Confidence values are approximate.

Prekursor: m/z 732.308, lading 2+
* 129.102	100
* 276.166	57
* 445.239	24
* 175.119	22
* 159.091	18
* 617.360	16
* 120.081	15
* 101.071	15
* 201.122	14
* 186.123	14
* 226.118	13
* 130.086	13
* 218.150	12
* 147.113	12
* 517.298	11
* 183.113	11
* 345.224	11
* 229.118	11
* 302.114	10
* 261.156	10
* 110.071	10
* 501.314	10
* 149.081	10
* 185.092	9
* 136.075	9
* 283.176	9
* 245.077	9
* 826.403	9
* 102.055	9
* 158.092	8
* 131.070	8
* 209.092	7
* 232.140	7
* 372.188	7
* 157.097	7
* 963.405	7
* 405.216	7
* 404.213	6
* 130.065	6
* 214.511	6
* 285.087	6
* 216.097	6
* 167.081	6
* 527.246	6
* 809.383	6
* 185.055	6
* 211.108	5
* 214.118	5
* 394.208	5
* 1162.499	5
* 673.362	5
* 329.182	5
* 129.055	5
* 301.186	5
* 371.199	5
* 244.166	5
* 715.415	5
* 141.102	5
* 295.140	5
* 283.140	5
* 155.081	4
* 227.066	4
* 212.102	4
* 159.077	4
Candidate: WDAQMEEEPSNK
Probability: 90%
Elemental formula: C61H90N16O24S
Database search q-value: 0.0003
Order taken from the database: W1-D2, A3-Q4, M5-E8, P9-S10
Annotation:
147.11  y1
261.16  y2
445.24  y4
963.41  y8
1162.50  y10
302.11  b2
129.10  y1-H2O
130.09  y1-NH3
101.07  imm. Q
102.06  imm. E
159.09  imm. W

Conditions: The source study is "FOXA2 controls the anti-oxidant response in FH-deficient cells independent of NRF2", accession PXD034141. Biological source: Mus musculus. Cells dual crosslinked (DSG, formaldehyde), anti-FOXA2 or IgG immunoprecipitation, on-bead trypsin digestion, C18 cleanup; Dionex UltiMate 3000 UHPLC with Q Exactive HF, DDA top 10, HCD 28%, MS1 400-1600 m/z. Sample conditions: strain: Fh1-/- clone 1 cell line; material: cells; genotype: Fh1 knockout; time: 48 hours culture; extract: RIME immunoprecipitation, on-bead tryptic digest. For digestion, trypsin was used. Data were collected with HCD fragmentation on Q Exactive HF.